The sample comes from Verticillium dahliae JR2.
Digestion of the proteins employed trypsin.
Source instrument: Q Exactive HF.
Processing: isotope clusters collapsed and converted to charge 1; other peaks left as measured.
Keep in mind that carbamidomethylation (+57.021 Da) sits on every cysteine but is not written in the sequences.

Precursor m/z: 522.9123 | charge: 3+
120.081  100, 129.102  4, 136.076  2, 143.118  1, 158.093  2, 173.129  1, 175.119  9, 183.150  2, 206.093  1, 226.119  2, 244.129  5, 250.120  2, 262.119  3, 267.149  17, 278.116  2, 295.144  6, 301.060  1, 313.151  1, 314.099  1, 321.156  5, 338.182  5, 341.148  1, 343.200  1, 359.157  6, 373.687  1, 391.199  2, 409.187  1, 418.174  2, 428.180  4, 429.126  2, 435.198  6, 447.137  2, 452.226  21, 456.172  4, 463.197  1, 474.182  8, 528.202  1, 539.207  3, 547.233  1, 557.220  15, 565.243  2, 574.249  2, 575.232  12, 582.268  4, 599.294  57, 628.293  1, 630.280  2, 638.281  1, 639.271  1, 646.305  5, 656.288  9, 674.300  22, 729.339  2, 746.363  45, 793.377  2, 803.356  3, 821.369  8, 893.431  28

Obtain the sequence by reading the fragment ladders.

The neutral mass of the precursor (m/z 522.9123, 3+) is 1565.715 Da.

In the y series, reading runs from the C-terminus and begins at water plus a proton (19.018):
y1 175.119: +156.101 = R
y2 338.182: +163.063 = Y
y3 452.226: +114.044 = N
y4 599.294: +147.068 = F
y5 746.363: +147.069 = F
y6 893.431: +147.068 = F
From the last y ion to the intact peptide (MH+): 673.29 = a gap, left open

We read the b series from the N-terminus, starting from a proton (1.007):
b2 244.129: +243.122 = a gap that may be D + K, or R + S (this step gives no order)
b3 359.157: +115.028 = D
b4 474.182: +115.025 = D
b5 575.232: +101.050 = T
b6 674.300: +99.068 = V
b7 821.369: +147.069 = F

From these steps alone: [gap 243.122]DDTVFFFNYR.

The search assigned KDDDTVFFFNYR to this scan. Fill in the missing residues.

243.122: KD, 243.122 by calculation
Calculated mass 1565.715 Da; observed 1565.715 Da.

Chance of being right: 99%
Identified fragments: [(120.08, "immonium F"), (136.08, "immonium Y"), (158.09, "y1-NH3+"), (175.12, "y1+"), (226.12, "b2-H2O+"), (244.13, "b2+"), (250.12, "int. NY-CO"), (262.12, "int. FN"), (267.15, "int. FF-CO"), (278.12, "int. NY"), (295.14, "int. FF"), (321.16, "y2-NH3+"), (338.18, "y2+"), (341.15, "b3-H2O+"), (359.16, "b3+"), (373.69, "y5++"), (409.19, "int. FFN"), (435.20, "y3-NH3+"), (447.14, "int. DDDT"), (452.23, "y3+"), (456.17, "b4-H2O+"), (474.18, "b4+"), (547.23, "a5+"), (557.22, "b5-H2O+"), (575.23, "b5+"), (582.27, "y4-NH3+"), (599.29, "y4+"), (646.31, "a6+"), (656.29, "b6-H2O+"), (674.30, "b6+"), (729.34, "y5-NH3+"), (746.36, "y5+"), (793.38, "a7+"), (803.36, "b7-H2O+"), (821.37, "b7+"), (893.43, "y6+")]